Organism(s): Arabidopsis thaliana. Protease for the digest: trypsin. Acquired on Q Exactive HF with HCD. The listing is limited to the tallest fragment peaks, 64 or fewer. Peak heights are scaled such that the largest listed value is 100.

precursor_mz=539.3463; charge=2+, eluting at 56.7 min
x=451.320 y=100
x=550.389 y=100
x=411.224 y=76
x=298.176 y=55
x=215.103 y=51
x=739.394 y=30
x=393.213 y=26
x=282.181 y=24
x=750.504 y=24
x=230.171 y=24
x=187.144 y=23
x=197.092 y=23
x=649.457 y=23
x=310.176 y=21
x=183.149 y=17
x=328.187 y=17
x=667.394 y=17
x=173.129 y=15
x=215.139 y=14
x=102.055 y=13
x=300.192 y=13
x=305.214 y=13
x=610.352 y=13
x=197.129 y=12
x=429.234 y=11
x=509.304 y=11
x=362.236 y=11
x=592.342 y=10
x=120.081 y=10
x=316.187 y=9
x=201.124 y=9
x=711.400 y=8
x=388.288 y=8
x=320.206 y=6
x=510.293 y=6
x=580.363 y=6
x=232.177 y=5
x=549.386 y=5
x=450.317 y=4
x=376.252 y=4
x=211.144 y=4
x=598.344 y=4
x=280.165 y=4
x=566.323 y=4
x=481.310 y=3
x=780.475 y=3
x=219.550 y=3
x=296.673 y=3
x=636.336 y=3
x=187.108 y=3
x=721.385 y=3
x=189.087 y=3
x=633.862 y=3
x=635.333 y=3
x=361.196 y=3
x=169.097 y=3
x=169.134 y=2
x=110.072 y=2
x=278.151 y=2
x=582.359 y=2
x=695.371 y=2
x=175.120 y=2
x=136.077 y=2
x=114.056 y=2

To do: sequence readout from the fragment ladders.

Taking the precursor at m/z 539.3463 with its charge of 2+, we get a neutral mass of 1076.678 Da.

Starting from water plus a proton (19.018), the y series reads from the C-terminus:
y1 451.320: +432.302 = K(+304.21)
y2 550.389: +99.069 = V
y3 649.457: +99.068 = V
y4 750.504: +101.047 = T
Last y ion to MH+: 327.18 = a stretch of undetermined residues

Reading the b ions from the N-terminus, with a proton (1.007) as the start:
b1 114.056: +113.049 = A with the terminal +42.01
b2 215.103: +101.047 = T
b3 328.187: +113.084 = L/I
b4 429.234: +101.047 = T
From the final b ion to the whole peptide (MH+ minus water): 630.44 = a stretch of undetermined residues

Assigned peptide (ac)-ATITVVK(tmtpro), theoretical mass 1076.677 Da. The steps do not tell L from I, so the letters chosen there are not shown by the ladders.

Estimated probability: 0.99
Fragment matches:
114.056 b1
173.129 int. TV-CO
187.108 a2
187.144 int. TI-CO
197.092 b2-H2O
197.129 int. TI-H2O
201.124 int. TV
215.103 b2
215.139 int. TI
298.176 int. TIT-H2O
300.192 a3
305.214 cleaved tag
310.176 b3-H2O
316.187 int. TIT
328.187 b3
411.224 b4-H2O
429.234 b4
451.320 y1
510.293 b5-H2O
550.389 y2
649.457 y3
750.504 y4